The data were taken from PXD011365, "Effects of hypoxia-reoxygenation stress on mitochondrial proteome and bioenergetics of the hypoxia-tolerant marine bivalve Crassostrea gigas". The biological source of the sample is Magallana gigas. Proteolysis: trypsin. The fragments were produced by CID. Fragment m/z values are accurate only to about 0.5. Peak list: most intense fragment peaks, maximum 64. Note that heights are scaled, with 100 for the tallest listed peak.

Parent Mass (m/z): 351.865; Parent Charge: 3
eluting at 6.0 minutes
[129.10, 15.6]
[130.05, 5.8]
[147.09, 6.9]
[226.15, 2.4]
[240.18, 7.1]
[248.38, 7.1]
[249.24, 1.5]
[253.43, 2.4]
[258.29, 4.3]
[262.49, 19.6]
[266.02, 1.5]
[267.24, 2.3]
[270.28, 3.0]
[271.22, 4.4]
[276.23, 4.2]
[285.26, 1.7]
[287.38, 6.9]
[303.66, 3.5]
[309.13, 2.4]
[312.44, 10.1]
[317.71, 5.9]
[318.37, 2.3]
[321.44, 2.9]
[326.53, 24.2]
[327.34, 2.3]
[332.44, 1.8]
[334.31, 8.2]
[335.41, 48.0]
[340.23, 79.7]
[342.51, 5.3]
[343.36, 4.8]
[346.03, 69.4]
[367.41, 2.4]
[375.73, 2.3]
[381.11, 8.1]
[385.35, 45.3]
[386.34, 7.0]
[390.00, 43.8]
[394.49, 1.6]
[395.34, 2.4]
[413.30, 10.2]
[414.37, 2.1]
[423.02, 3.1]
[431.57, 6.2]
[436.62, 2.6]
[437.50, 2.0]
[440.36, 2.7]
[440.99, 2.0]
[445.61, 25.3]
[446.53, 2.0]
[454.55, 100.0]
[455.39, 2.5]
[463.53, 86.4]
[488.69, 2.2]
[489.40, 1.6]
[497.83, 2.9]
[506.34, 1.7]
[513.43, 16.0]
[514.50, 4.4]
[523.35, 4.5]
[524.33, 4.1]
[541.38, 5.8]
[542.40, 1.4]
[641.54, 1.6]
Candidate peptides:
1) RIDKQHEK (0.99)
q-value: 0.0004
Precursor neutral mass: 1052.573 Da
Order not shown by the fragments: R1-I2
Identified fragments: 276.23 [y2], 413.30 [y3], 541.38 [y4], 271.22 [y4++], 335.41 [y5++], 270.28 [b2], 385.35 [b3], 513.43 [b4], 390.00 [b6++], 454.55 [b7++], 395.34 [y3-H2O], 312.44 [b5-H2O++], 445.61 [b7-H2O++], 129.10 [y1-H2O or a1], 262.49 [y6+++ or y4-H2O++], 381.11 [b6-H2O++ or b6-NH3++], 346.03 [p-H2O+++], 386.34 [b3 iso1], 414.37 [y3 iso1], 514.50 [b4 iso1], 542.40 [y4 iso1]